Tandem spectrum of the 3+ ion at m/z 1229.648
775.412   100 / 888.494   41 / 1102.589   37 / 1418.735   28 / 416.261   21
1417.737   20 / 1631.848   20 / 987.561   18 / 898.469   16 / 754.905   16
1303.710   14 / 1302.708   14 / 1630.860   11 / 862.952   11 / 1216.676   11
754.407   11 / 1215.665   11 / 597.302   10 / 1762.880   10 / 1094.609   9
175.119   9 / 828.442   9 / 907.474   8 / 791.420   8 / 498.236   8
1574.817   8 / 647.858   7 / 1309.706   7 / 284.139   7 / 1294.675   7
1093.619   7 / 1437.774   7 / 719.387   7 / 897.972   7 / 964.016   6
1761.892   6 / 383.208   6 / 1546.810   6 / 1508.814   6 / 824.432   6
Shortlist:
* VDPWVNLLRGSAQAFSAIMGGVDSIDVLPFDAAVR (confidence 0.90)
Mods: none
Elemental formula: C166H260N44O49S
Theoretical neutral mass: 3685.8927 Da
Intensity explained: 78%
From protein: Methylmalonyl-CoA mutase (Amuc_1984, B2UNS9)
Location: 325-359
Protein's organism: Akkermansia muciniphila
Precursor neutral mass: 3685.922 Da
Residues whose order the peaks leave open: V1-W4, N6-L7, L8-R9, G10-A14, F15-I18, G20-V22, P29-D31, A32-V34
Annotated peaks:
- 175.119: y1
- 284.139: int. PW
- 383.208: int. PWV
- 416.261: y4
- 498.236: b4
- 597.302: b5
- 754.407: b14++
- 754.905: b14++ 13C
- 775.412: y7
- 824.432: b7
- 862.952: b16-NH3++
- 888.494: y8
- 897.972: b17-H2O++
- 898.469: b17-NH3++
- 987.561: y9
- 1093.619: b9
- 1102.589: y10
- 1215.665: y11
- 1216.676: y11 13C
- 1302.708: y12
- 1303.710: y12 13C
- 1417.737: y13
- 1418.735: y13 13C
- 1630.860: y16
- 1761.892: y17

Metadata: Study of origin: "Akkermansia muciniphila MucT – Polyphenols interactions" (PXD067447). Source organism: Akkermansia muciniphila ATCC BAA-835. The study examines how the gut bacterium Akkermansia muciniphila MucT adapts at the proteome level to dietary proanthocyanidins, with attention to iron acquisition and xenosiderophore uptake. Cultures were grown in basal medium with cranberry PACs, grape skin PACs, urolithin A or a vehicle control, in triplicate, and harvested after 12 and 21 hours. The sample: strain: MucT (ATCC BAA-835); material: cells; medium: basal medium; treatment: vehicle control; time: 21 h. The protein sample was treated with trypsin for digestion. Spectra were recorded on Orbitrap Exploris 480 using HCD fragmentation.